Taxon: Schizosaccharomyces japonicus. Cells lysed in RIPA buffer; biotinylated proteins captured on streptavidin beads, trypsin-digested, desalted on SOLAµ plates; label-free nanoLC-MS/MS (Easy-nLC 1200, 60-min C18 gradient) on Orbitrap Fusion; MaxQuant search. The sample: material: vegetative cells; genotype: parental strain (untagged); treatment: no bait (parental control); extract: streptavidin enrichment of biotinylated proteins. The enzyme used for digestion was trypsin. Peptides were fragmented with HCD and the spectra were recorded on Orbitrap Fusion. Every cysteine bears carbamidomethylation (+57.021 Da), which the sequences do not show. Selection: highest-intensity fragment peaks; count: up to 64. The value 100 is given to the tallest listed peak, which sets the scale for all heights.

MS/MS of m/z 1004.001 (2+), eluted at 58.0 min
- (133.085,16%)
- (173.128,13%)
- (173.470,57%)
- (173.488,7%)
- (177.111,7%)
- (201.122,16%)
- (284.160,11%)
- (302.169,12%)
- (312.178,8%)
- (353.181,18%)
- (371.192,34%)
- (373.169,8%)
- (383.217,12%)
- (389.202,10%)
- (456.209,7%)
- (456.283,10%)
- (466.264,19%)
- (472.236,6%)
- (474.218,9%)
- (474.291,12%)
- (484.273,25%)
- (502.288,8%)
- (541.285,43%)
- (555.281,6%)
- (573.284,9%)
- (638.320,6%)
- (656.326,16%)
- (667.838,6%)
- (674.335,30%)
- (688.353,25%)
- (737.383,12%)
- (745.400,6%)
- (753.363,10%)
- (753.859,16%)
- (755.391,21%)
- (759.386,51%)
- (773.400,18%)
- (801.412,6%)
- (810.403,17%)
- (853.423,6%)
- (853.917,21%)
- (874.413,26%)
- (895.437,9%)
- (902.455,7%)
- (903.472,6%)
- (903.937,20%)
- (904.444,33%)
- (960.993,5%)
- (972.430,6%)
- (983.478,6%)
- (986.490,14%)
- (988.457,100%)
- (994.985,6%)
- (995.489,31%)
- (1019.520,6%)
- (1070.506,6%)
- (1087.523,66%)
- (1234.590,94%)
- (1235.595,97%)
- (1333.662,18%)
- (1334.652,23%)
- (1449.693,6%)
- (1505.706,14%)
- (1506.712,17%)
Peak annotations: 173.128 is a2, 201.122 is b2, 284.160 is b3-H2O, 302.169 is b3, 312.178 is y2, 371.192 is b4-H2O, 373.169 is internal SLGD, 383.217 is y3, 389.202 is b4, 474.291 is a5, 484.273 is b5-H2O, 502.288 is b5, 541.285 is y5, 656.326 is b7-H2O, 674.335 is b7, 688.353 is y6, 753.363 is y14 2+, 753.859 is y14 2+ iso1, 755.391 is b8-H2O, 759.386 is y7, 773.400 is b8, 853.423 is y16 2+, 874.413 is y8, 895.437 is y17-NH3 2+, 902.455 is b9-H2O, 903.937 is y17 2+, 904.444 is y17 2+ iso1, 988.457 is y9, 994.985 is precursor-H2O 2+, 995.489 is precursor-NH3 2+, 1070.506 is y10-NH3, 1087.523 is y10, 1234.590 is y11, 1235.595 is y11 iso1, 1333.662 is y12, 1449.693 is b14-NH3, 1505.706 is y14, 1506.712 is b15-NH3
Candidate sequences:
  SLTSLGDVFVNDAFGTAHR (very high, 99%)
PTMs: none
Formula: C88H135N25O29
Theoretical neutral mass: 2005.9858 Da
Backbone bonds with an ion: 14 of 18
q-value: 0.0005
Observed mass: 2005.987 Da
Order not fixed by the main ion series: S1-L2, G6-D7, G15-T16, H18-R19